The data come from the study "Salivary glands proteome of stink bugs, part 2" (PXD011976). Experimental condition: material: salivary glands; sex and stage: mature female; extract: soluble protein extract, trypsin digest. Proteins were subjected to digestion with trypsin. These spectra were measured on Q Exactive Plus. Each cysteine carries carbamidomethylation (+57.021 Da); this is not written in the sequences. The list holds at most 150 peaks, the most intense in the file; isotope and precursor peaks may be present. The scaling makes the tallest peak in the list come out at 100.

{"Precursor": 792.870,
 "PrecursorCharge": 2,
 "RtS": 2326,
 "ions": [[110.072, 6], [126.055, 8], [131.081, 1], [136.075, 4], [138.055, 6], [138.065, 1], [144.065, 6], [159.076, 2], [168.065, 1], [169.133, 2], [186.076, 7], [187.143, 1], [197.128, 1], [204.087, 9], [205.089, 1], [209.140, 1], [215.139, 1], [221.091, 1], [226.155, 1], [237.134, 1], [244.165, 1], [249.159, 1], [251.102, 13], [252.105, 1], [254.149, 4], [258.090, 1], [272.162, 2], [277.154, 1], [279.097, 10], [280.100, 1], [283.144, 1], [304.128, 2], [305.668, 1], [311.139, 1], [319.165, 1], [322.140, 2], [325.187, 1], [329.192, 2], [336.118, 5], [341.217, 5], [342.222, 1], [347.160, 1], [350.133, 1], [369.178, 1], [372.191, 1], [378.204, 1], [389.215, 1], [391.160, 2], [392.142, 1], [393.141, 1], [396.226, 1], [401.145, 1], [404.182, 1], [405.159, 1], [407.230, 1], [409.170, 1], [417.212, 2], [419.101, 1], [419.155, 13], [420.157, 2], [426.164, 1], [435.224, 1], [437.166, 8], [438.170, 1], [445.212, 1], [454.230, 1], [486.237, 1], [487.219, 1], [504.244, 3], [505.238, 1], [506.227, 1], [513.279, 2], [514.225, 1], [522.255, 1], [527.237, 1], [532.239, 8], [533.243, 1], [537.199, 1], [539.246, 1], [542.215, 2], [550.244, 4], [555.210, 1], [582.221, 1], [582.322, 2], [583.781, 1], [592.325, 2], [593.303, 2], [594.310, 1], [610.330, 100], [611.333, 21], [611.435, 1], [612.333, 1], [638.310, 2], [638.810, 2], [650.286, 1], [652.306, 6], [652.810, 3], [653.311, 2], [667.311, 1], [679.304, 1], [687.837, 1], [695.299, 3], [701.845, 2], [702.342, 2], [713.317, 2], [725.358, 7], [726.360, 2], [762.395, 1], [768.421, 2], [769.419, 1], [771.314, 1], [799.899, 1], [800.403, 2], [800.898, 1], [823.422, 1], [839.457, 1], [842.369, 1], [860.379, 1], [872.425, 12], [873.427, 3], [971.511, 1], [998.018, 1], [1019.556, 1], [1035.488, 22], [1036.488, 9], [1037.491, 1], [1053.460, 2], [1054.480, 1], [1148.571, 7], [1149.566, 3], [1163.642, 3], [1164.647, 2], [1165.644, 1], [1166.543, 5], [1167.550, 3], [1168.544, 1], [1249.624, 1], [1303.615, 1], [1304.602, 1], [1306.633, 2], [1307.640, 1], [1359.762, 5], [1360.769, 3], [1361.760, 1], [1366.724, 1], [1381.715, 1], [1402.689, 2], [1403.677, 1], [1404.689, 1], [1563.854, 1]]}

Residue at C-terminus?
Arginine, symbol R.

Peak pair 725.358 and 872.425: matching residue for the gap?
Between the peaks lies a gap of 147.067, matching phenylalanine (F), for which the residue mass is 147.068.

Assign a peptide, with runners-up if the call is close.
DYGTLYFDPPSGPR
Confidence in the match: 0.99

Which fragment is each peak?
y6 = 610.33 | y9 = 1035.49 | y6 iso1 = 611.33 | a2 = 251.10 | b4-H2O = 419.16 | y8 = 872.43 | b2 = 279.10 | y9 iso1 = 1036.49 | b5-H2O = 532.24 | b4 = 437.17 | y10 = 1148.57 | y7 = 725.36 | b3 = 336.12 | b5 = 550.24 | imm Y = 136.08 | int GTL-H2O = 254.15 | y10 iso1 = 1149.57 | y8 iso1 = 873.43 | b6-H2O = 695.30 | int YGT-H2O = 304.13 | y12 = 1306.63 | b6 = 713.32 | y6-NH3 = 593.30 | int YGT = 322.14 | int GTL = 272.16 | y6-H2O = 592.33 | int GT = 159.08 | y5 = 513.28 | b4-H2O iso1 = 420.16 | y3 = 329.19 | y7 iso1 = 726.36 | y6 iso2 = 612.33 | y12 iso1 = 1307.64 | int TL-H2O = 197.13 | b5-H2O iso1 = 533.24 | y11 = 1249.62 | int TL-CO = 187.14 | y9 iso2 = 1037.49 | int YGTL = 435.22 | int LY-CO = 249.16 | int LY = 277.15 | a5 = 522.26 | a2 iso1 = 252.11 | b4 iso1 = 438.17 | int YF-CO = 283.14 | int TL = 215.14 | a4 = 409.17 | int YFD = 426.16 | b2 iso1 = 280.10 | int LYFD = 539.25 | b7 = 860.38 | int TLY = 378.20 | b7-H2O = 842.37 | int GT-CO = 131.08 | int YF = 311.14 | int YG = 221.09 | y6-NH3 iso1 = 594.31